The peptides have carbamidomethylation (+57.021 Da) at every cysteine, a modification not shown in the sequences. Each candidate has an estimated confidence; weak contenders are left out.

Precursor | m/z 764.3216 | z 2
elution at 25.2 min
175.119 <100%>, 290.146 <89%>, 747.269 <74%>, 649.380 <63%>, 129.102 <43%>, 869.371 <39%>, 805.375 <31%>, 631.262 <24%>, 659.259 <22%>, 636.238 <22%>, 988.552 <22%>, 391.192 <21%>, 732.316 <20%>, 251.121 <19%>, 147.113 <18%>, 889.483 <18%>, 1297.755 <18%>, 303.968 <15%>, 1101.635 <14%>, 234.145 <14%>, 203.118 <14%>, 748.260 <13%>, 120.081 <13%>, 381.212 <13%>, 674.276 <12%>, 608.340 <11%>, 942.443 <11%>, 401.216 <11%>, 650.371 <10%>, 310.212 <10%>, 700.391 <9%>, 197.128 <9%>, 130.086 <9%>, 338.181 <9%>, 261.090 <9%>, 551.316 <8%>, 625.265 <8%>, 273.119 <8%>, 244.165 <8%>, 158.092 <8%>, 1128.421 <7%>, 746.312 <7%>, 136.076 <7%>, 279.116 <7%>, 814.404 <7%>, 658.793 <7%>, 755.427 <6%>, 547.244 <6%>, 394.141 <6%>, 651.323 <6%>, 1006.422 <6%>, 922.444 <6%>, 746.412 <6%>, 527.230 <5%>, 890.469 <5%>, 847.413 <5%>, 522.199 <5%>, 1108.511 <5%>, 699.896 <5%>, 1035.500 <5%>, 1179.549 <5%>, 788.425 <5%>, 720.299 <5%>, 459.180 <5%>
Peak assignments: {"y1 +K": 147.11, "y2 +S": 234.15, "y3 +F": 381.21, "y7": 869.37, "y8 +H": 1006.42, "y10++ +DQ": 625.27, "b2 +FM": 279.12, "b3 +D": 394.14, "b4 +Q": 522.20, "b5 +H": 659.26, "y1-H2O": 129.10, "y1-NH3": 130.09, "y7-CH4SO": 805.38, "a2": 251.12, "a5": 631.26, "precursor-CH4SO++": 732.32, "imm F": 120.08}
Interpretation: FMDQHPEM[Oxidation]DFSK
Probability correct: 0.99
Mods: oxidation on M8; Chemical formula: C66H94N16O22S2; Theoretical neutral mass: 1526.6170 Da; Error: +7.6 ppm; Intensity explained: 29%; Bonds covered: 7 of 11; Species: Homo sapiens; Observed mass: 1526.629 Da; Order not shown by the fragments: F1-M2, P6-D9

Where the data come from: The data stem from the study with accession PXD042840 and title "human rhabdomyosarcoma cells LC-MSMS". The sample was prepared from Homo sapiens. The proteins underwent trypsin digestion. Instrument: Q Exactive HF; fragmentation: HCD.